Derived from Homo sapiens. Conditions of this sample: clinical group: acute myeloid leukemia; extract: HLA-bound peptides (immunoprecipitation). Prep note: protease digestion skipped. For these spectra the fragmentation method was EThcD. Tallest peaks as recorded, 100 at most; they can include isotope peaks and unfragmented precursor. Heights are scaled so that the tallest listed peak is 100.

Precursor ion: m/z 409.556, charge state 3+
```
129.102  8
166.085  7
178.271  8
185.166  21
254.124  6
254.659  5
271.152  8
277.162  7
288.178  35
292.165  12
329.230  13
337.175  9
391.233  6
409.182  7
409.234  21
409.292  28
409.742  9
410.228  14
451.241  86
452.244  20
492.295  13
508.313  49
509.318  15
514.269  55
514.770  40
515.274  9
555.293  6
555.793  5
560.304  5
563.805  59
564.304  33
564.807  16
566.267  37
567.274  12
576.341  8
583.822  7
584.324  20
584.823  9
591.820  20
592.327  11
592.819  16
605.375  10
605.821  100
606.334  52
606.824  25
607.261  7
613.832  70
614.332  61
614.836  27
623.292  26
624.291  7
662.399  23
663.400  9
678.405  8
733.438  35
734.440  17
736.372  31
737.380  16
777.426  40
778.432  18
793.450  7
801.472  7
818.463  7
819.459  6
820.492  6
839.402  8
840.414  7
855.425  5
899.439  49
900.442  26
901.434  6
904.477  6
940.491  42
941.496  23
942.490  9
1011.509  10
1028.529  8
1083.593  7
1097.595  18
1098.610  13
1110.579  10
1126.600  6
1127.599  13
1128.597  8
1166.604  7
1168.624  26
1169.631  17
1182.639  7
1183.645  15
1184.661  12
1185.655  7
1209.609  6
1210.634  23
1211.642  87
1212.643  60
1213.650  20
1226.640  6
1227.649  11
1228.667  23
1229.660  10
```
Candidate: NRYDGIYKVV - high, 99%
Calculated mass: 1225.6455 Da
Intensity explained: 52%
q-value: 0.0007
Fragment ions:
  254.124 b2-NH3+
  254.659 y4++
  271.152 b2+
  288.178 c2+
  292.165 int YK
  329.230 z3+
  391.233 int YKV
  451.241 c3+
  452.244 c3+ 13C
  492.295 z4+
  508.313 y4+
  509.318 y4+ 13C
  514.269 c8++
  514.770 c8++ 13C
  515.274 c8++ 13C2
  555.293 b9++
  555.793 b9++ 13C
  563.805 c9++
  564.304 c9++ 13C
  564.807 c9++ 13C2
  566.267 c4+
  567.274 c4+ 13C
  613.832 precursor++
  614.332 precursor++ 13C
  614.836 precursor++ 13C2
  623.292 c5+
  624.291 c5+ 13C
  662.399 z6+
  663.400 z6+ 13C
  736.372 c6+
  737.380 c6+ 13C
  777.426 z7+
  778.432 z7+H+
  793.450 y7+
  899.439 c7+
  900.442 c7+ 13C
  940.491 z8+
  941.496 z8+H+
  1097.595 z9+H+
  1126.600 c9+